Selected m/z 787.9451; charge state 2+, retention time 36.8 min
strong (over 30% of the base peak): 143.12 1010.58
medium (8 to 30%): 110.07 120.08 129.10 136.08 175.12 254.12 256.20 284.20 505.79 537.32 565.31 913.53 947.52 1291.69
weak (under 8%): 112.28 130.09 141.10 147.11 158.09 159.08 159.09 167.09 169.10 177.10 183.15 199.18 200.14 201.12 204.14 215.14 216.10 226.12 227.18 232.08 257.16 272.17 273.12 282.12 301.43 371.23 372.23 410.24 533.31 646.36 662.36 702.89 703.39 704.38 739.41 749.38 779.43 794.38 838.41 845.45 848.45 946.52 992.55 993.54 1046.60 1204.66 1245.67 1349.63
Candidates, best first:
1) [Carbamidomethyl]-ILSGHPPLGFLNPR [90%]
Elemental formula: C73H115N21O18
Precursor mass error: +1.7 ppm
Cleavages seen: 8 of 13
Taxon: Equus caballus
Marked peaks: 110.07: immonium H, 120.08: immonium F, 143.12: a1, 158.09: y1-NH3, 175.12: y1, 201.12: internal LS, 256.20: a2, 272.17: y2, 282.12: internal SGH, 284.20: b2, 371.23: b3, 410.24: b4-H2O, 505.79: y9²⁺, 537.32: a5, 565.31: b5, 662.36: b6, 702.89: y13²⁺, 703.39: y6, 779.43: parent-NH3²⁺, 913.53: y8, 993.54: y9-NH3, 1010.58: y9, 1204.66: y11, 1291.69: y12

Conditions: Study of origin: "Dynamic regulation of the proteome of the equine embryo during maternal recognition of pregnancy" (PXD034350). Species: Equus caballus. The sample: material: embryo (conceptus). The digesting enzyme was trypsin. Acquisition details: instrument Q Exactive HF, fragmentation HCD.